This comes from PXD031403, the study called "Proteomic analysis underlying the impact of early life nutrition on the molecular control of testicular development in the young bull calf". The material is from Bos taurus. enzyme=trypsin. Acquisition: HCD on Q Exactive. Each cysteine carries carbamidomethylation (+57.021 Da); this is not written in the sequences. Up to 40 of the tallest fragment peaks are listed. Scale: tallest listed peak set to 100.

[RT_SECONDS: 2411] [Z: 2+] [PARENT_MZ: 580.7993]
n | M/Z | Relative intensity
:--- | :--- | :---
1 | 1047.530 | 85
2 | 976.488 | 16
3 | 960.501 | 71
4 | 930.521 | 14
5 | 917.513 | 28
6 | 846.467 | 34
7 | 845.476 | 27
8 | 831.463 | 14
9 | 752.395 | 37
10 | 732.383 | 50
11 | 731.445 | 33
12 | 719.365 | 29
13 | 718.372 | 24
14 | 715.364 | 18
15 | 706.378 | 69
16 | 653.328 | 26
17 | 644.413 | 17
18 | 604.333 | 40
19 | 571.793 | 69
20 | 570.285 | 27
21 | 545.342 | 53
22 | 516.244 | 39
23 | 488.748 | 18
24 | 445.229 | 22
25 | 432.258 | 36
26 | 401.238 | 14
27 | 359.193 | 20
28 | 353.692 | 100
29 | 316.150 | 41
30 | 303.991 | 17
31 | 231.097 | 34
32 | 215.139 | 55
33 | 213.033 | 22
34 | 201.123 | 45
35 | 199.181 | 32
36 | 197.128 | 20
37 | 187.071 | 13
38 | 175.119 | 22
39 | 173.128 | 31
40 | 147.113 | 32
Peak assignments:
* 175.119 = y1
* 401.238 = internal SVIT
* 432.258 = y4
* 545.342 = y5
* 571.793 = precursor-18^2+
* 644.413 = y6
* 731.445 = y7
* 846.467 = y8
* 917.513 = y9
Proposed sequence: QDADSVITVGR (99%)
Elemental formula: C47H81N15O19; Theoretical neutral mass: 1159.5833 Da; Precursor error: +0.6 ppm; Matched intensity: 22%; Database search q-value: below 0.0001; Protein: Golgi resident protein GCP60 (ACBD3, F1MRE5); Order not shown by the fragments: Q1-D2, T8-G10